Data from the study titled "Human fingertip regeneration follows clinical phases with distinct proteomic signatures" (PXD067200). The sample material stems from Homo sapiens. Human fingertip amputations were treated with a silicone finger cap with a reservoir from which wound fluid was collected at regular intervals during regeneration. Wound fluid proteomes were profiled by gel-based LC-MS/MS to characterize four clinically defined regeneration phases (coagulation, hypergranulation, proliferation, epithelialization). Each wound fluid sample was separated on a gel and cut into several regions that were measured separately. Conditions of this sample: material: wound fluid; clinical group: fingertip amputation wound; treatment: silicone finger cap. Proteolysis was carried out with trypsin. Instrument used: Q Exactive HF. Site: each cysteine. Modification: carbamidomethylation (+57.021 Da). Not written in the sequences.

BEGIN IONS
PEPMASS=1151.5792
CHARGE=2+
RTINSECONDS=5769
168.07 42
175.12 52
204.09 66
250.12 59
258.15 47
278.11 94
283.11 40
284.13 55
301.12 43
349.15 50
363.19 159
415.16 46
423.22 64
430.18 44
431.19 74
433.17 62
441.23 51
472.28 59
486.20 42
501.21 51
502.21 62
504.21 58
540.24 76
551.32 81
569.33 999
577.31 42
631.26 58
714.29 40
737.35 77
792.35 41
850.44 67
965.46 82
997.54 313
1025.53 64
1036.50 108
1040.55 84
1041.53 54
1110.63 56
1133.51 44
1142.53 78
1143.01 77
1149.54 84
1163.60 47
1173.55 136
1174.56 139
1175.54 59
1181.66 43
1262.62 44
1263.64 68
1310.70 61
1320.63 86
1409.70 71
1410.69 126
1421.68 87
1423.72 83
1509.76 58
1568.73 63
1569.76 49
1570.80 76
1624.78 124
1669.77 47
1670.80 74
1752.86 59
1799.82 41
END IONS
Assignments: none
Peptide call: no confident match
Observed mass: 2301.144 Da